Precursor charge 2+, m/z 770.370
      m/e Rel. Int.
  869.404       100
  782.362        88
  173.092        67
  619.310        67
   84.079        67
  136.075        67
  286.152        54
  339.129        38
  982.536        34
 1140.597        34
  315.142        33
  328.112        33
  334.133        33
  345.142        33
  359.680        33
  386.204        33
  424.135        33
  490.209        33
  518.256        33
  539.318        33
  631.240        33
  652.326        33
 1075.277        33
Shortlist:
- DAVNGTISYTNEAGK | 90%
Mods: none
Elemental formula: C64H102N18O26
Calculated monoisotopic mass: 1538.7213 Da
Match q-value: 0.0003
Precursor neutral mass: 1538.725 Da
Residues whose order the peaks leave open: D1-I7, N11-K15
Ion assignments: y8 at 869.404, y7 at 782.362, y6 at 619.310, imm. K-NH3 at 84.079, imm. Y at 136.075, int TNE at 345.142, y4-H2O at 386.204, y5 at 518.256

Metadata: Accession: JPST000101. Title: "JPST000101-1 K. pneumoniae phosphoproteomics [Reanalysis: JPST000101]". The sample was obtained from Klebsiella pneumoniae. Experimental condition: extract: phosphopeptide enrichment. Digestion enzyme: trypsin. What were the spectra measured on? TripleTOF 5600.